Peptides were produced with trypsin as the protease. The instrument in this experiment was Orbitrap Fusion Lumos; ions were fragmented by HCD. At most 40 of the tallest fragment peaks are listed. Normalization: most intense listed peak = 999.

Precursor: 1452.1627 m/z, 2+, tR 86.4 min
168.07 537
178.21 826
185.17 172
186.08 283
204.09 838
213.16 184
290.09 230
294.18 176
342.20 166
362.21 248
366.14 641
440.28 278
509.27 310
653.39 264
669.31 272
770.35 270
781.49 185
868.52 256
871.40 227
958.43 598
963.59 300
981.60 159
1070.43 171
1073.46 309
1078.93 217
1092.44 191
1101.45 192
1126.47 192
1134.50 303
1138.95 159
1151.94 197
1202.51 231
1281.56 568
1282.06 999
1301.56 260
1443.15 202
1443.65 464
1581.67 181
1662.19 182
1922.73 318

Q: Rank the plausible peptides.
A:
1) VLEPTLKSLGEC(+57.02)C(+57.02)DVEDSTTC(+57.02)FNTK: 99%

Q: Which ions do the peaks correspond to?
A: a_2 185.17, b_2 213.16, b_3 342.20, y_3 362.21, y_4 509.27, b_6 653.39, y_5 669.31, y_6 770.35, b_7 781.49, b_8 868.52, y_7 871.40, y_8 958.43, b_9-H2O 963.59, b_9 981.60, y_9 1073.46, y_10 1202.51, y_22^2 1281.56, y_22^2+i 1282.06, y_11 1301.56, parent-H2O^2 1443.15, parent-NH3^2 1443.65, y_16 1922.73

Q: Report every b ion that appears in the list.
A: b2, b3, b6, b7, b8 and b9.

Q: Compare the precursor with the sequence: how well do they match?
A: That is an error of +2.5 ppm, since the calculated m/z is 1452.1590.

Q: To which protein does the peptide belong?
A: Vitamin D-binding protein (GC, F6WR51), residues 380 to 404.

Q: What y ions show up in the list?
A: y3, y4, y5, y6, y7, y8, y9, y10, y11, y16 and y22.